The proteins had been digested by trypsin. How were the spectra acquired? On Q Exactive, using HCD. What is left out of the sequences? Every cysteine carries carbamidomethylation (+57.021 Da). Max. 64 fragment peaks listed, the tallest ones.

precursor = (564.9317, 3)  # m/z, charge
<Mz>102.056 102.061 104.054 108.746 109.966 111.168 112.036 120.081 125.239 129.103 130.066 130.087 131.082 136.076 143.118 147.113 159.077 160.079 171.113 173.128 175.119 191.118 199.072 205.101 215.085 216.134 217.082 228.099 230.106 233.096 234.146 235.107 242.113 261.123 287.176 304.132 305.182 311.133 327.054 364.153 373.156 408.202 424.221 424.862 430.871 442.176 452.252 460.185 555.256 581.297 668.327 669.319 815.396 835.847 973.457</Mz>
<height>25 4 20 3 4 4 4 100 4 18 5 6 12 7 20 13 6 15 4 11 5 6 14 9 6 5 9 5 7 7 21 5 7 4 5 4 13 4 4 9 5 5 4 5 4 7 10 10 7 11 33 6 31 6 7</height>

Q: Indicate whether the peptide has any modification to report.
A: No, there is none to report.

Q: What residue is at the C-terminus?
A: K, that is, lysine.

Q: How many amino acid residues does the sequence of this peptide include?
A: Its length is 16 residues.

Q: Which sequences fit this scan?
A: {"MTASSIESAFSEFASK": "confident, 99%"}

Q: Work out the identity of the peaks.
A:
y1 147.113
y2 234.146
y3 305.182
y4 452.252
y5 581.297
y6 668.327
y7 815.396
y7^2 408.202
y9 973.457
b2 233.096
b3 304.132
y1-H2O 129.103
y1-NH3 130.087
y2-H2O 216.134
y3-H2O 287.176
b2-H2O 215.085
b4-H2O 373.156
b5-H2O 460.185
a2 205.101
int. AS-CO 131.082
int. AS 159.077
int. ES-H2O 199.072
int. ES 217.082
int. FS 235.107
int. FSE 364.153
imm. E 102.056
imm. M 104.054
imm. F 120.081

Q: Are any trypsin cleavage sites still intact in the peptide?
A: No site was missed.

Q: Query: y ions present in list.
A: y1, y2, y3, y4, y5, y6, y7 and y9.

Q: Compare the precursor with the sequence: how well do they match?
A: That is an error of +1.2 ppm, since the calculated m/z is 564.9310.

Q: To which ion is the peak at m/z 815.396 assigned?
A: The peak at m/z 815.396 is the ion y7, which here means the last 7 residues (FSEFASK), charge 1+.